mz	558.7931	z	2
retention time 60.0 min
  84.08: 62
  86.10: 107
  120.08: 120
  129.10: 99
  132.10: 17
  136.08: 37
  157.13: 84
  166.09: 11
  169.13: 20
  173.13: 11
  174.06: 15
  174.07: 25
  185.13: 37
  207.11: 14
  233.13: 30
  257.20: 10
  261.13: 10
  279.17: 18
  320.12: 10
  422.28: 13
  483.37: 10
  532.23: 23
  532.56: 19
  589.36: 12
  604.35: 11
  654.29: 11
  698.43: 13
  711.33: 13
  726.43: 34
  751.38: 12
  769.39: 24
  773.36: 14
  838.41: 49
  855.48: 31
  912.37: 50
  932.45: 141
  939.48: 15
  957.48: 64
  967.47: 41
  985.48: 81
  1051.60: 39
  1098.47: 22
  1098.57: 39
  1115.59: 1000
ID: ALYKQM[Oxidation]SFL [almost certain]
Formula: C52H81N11O14S | Calculated mass: 1115.5685 Da | Precursor mass error: +2.8 ppm | Matched intensity: 36% | Cleavages seen: 6 of 8 | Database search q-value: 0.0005 | Neutral mass: 1115.572 Da | Order not shown by the fragments: A1-L2, K4-Q5
Peak annotations:
  84.08: 62 (immonium K-NH3)
  86.10: 107 (immonium L/I)
  120.08: 120 (immonium F)
  129.10: 99 (none)
  132.10: 17 (y1)
  136.08: 37 (immonium Y)
  157.13: 84 (a2)
  166.09: 11 (none)
  169.13: 20 (none)
  173.13: 11 (none)
  174.06: 15 (none)
  174.07: 25 (none)
  185.13: 37 (b2)
  207.11: 14 (none)
  233.13: 30 (none)
  257.20: 10 (none)
  261.13: 10 (none)
  279.17: 18 (y2)
  320.12: 10 (none)
  422.28: 13 (none)
  483.37: 10 (none)
  532.23: 23 (none)
  532.56: 19 (none)
  589.36: 12 (none)
  604.35: 11 (b5)
  654.29: 11 (none)
  698.43: 13 (none)
  711.33: 13 (none)
  726.43: 34 (none)
  751.38: 12 (b6)
  769.39: 24 (y6)
  773.36: 14 (none)
  838.41: 49 (b7)
  855.48: 31 (none)
  912.37: 50 (none)
  932.45: 141 (y7)
  939.48: 15 (none)
  957.48: 64 (a8)
  967.47: 41 (b8-H2O)
  985.48: 81 (b8)
  1051.60: 39 (none)
  1098.47: 22 (none)
  1098.57: 39 (none)
  1115.59: 1000 (none)

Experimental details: The biological source of the sample is Homo sapiens. Recorded for this sample: run type: fraction series; strain: SK-N-MC expressing HLA-A*02:01; material: cells; health: Ewing sarcoma; treatment: untreated; extract: HLA class I peptides (bb7.2 immunoprecipitation); fraction: 8. The peptides went into the measurement without being digested by a protease. The instrument in this experiment was Orbitrap Fusion.